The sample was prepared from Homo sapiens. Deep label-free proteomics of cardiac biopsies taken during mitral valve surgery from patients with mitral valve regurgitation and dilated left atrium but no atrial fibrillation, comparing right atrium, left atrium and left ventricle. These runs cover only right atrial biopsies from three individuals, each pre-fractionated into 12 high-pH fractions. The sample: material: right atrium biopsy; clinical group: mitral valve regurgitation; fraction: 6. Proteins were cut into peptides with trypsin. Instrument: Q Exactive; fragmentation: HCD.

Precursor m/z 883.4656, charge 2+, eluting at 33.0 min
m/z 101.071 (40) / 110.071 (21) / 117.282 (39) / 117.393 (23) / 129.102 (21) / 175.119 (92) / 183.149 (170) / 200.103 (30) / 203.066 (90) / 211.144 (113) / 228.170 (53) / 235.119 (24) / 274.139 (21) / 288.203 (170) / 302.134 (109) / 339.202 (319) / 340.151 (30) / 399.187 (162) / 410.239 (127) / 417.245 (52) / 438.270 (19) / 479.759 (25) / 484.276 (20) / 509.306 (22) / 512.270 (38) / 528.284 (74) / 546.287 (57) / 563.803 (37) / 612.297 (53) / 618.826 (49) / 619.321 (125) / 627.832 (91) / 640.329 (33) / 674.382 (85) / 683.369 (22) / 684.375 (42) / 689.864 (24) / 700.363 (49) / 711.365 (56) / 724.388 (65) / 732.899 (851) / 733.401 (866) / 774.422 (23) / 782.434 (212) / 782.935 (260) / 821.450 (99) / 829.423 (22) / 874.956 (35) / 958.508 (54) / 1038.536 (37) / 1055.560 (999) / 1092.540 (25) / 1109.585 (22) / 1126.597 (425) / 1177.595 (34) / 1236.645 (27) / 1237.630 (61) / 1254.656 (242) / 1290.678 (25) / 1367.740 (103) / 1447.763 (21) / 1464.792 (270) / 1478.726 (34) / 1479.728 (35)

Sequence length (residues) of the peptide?
Peptide length = 15 residues.

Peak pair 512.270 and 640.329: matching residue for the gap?
It works out to 128.059, which fits glutamine (Q) (residue mass 128.059).

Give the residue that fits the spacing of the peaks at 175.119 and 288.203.
A residue mass of 113.084, that of leucine or isoleucine (L/I), matches the observed gap of 113.084.

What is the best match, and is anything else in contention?
- SDVPIQAPHFKEELR (0.99)

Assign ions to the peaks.
101.071 -> Imm-Q, 110.071 -> Imm-H, 175.119 -> y1, 183.149 -> int(PI-CO), 200.103 -> int(QA), 203.066 -> b2, 211.144 -> int(PI), 235.119 -> int(PH), 274.139 -> a3, 288.203 -> y2, 302.134 -> b3, 339.202 -> int(PIQ), 399.187 -> b4, 410.239 -> int(PIQA), 417.245 -> y3, 438.270 -> int(VPIQ), 479.759 -> y7++, 484.276 -> a5, 512.270 -> b5, 528.284 -> y8++, 546.287 -> y4, 563.803 -> y9++, 618.826 -> y10-H2O++, 619.321 -> y10-NH3++, 627.832 -> y10++, 640.329 -> b6, 674.382 -> y5, 683.369 -> a7, 684.375 -> y11++, 711.365 -> b7, 724.388 -> y12-NH3++, 732.899 -> y12++, 733.401 -> y12++ isotope, 782.434 -> y13++, 782.935 -> y13++ isotope, 821.450 -> y6, 874.956 -> precursor-NH3++, 958.508 -> y7, 1038.536 -> y8-NH3, 1055.560 -> y8, 1092.540 -> b10, 1126.597 -> y9, 1236.645 -> y10-H2O, 1237.630 -> y10-NH3, 1254.656 -> y10, 1367.740 -> y11, 1447.763 -> y12-NH3, 1464.792 -> y12, 1478.726 -> b13, 1479.728 -> b13 isotope

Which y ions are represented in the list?
y1, y2, y3, y4, y5, y6, y7, y8, y9, y10, y11, y12 and y13.

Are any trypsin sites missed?
n = 1; after K11.